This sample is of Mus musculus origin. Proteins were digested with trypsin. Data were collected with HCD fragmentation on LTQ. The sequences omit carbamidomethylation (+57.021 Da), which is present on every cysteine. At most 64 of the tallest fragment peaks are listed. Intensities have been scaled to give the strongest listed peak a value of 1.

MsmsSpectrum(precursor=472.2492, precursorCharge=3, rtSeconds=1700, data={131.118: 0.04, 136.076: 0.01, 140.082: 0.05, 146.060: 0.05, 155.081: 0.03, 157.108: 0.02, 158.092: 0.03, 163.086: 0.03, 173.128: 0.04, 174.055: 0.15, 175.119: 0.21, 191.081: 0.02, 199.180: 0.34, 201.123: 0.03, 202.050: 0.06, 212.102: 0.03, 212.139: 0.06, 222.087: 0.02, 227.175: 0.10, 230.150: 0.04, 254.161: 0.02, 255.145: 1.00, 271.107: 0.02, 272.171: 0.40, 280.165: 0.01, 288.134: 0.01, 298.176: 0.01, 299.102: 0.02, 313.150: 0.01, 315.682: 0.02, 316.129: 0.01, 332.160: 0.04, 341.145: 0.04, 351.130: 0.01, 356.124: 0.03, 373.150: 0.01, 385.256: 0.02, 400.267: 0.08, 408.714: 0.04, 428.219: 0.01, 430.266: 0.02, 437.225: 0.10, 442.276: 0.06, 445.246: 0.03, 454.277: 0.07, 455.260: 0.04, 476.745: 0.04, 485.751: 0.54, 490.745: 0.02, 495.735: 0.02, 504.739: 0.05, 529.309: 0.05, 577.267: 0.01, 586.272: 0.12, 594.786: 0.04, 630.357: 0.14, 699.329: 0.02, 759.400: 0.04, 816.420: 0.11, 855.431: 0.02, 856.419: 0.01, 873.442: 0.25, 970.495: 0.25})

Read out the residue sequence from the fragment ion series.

The precursor ion at m/z 472.2492 carries charge 3+, so its neutral mass is 1413.726 Da.

The y ladder begins at 19.018 (water plus a proton) and is read from the C-terminus:
y1 175.119: +156.101 = R
y2 272.171: +97.052 = P
y3 400.267: +128.096 = K
y4 529.309: +129.042 = E
y5 630.357: +101.048 = T
y6 759.400: +129.043 = E
y7 816.420: +57.020 = G
y8 873.442: +57.022 = G
y9 970.495: +97.053 = P
Subtracting the last y ion from MH+: 444.24 = a gap that this step does not resolve

b fragments, read from the N-terminus, starting with one proton (1.007):
b2 227.175: +226.168 = maybe L/I + L/I
b? 445.246: +218.071 = a gap that fits A + M(+15.99), or M + S (order open)

These singly charged ions give only part of the sequence: [226.168][218.071]PGGETEKPR.

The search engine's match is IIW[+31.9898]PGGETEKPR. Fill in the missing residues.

II accounts for the 226.168 gap (calc. 226.168).
W[+31.9898] accounts for the 218.071 gap (calc. 218.069).
Its calculated mass is 1413.725 Da, and the precursor gives 1413.726.

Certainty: 0.90
Peak annotations: 175.119 = y1 | 272.171 = y2 | 400.267 = y3 | 529.309 = y4 | 630.357 = y5 | 315.682 = y5++ | 759.400 = y6 | 816.420 = y7 | 408.714 = y7++ | 873.442 = y8 | 437.225 = y8++ | 970.495 = y9 | 485.751 = y9++ | 594.786 = y10++ | 227.175 = b2 | 445.246 = b3 | 157.108 = y1-H2O | 158.092 = y1-NH3 | 254.161 = y2-H2O | 255.145 = y2-NH3 | 855.431 = y8-H2O | 856.419 = y8-NH3 | 428.219 = y8-H2O++ | 476.745 = y9-H2O++ | 586.272 = y10-NH3++ | 199.180 = a2 | 155.081 = internal PG | 212.102 = internal PGG | 288.134 = internal W[+31.9898]P-CO | 316.129 = internal W[+31.9898]P | 332.160 = internal IW[+31.9898] | 341.145 = internal PGGE | 373.150 = internal W[+31.9898]PG